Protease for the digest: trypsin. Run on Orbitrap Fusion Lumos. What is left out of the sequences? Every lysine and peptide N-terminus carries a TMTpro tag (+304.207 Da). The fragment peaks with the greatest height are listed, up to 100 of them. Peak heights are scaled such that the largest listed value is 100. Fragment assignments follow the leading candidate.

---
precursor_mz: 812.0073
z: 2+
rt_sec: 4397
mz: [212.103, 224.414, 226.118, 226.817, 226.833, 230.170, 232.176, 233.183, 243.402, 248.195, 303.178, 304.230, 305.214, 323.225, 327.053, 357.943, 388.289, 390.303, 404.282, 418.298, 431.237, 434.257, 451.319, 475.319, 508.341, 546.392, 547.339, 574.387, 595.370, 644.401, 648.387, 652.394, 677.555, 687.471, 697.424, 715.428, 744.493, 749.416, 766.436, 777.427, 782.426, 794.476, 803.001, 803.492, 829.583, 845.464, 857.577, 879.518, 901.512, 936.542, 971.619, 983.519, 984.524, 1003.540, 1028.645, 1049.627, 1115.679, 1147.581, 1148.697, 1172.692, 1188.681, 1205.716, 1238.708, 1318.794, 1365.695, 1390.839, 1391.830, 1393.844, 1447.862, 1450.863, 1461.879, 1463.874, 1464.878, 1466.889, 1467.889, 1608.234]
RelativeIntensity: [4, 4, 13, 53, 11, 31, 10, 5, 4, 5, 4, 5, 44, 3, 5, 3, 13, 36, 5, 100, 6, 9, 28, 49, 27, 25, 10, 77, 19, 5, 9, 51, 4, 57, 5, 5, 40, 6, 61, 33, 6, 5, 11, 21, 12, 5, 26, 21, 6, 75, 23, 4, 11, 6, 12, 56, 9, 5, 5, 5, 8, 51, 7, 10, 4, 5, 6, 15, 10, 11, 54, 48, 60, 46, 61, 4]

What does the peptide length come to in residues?
Its length is 11 residues.

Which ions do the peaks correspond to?
451.319 -> y1; 508.341 -> y2; 595.370 -> y3; 652.394 -> y4; 766.436 -> y5; 879.518 -> y6; 936.542 -> y7; 1049.627 -> y8; 1148.697 -> y9; 1205.716 -> y10; 418.298 -> b1; 475.319 -> b2; 574.387 -> b3; 687.471 -> b4; 744.493 -> b5; 857.577 -> b6; 971.619 -> b7; 1028.645 -> b8; 1115.679 -> b9; 1172.692 -> b10; 749.416 -> y5-NH3; 1188.681 -> y10-NH3; 390.303 -> a1; 546.392 -> a3; 829.583 -> a6; 803.001 -> precursor-H2O++; 803.492 -> precursor-NH3++; 305.214 -> cleaved tag

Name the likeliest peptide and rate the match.
IGVLGLNGSGK
Confidence: 99%

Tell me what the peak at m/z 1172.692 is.
What appears at m/z 1172.692 is b10, namely the first 10 residues (IGVLGLNGSG), charge 1+.

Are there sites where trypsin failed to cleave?
Zero missed sites.

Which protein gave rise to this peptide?
Energy-dependent translational throttle protein EttA (ettA, Q6MNC7), residues 36 to 46.

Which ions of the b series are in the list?
b1, b2, b3, b4, b5, b6, b7, b8, b9 and b10.